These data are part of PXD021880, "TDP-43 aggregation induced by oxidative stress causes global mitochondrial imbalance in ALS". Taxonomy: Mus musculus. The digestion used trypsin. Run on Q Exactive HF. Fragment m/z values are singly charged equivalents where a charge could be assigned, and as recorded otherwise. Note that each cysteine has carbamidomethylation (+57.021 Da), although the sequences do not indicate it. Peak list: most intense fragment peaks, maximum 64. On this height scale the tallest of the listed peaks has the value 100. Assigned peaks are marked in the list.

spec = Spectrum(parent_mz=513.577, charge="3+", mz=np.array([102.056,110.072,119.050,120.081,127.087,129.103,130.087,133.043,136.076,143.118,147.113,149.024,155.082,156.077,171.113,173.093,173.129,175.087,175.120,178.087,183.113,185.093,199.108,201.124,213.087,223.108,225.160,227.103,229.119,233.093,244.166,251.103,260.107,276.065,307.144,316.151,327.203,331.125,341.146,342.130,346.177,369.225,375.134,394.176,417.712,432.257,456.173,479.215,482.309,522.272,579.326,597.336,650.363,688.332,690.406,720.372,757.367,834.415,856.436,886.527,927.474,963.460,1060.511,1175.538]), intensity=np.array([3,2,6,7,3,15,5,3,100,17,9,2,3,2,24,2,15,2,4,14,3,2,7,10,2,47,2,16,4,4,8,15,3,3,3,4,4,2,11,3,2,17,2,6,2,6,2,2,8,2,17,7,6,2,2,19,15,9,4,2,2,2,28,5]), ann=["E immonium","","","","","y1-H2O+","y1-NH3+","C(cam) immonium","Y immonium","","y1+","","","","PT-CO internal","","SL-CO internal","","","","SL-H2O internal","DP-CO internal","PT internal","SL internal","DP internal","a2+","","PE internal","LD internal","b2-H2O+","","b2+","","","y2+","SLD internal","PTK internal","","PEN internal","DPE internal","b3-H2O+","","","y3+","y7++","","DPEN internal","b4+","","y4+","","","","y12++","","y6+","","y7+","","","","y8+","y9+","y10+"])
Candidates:
1. YSLDPENPTKSCK 0.99
Modified residues: only the fixed ones
Chemical formula: C65H103N17O24S
Theoretical neutral mass: 1537.7083 Da
Bond coverage: 11 of 12
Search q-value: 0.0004
Protein match: Large ribosomal subunit protein uL22 (Rpl17, Q9CPR4)
Taxon: Mus musculus
Neutral mass: 1537.709 Da
Order not fixed by the main ion series: P8-T9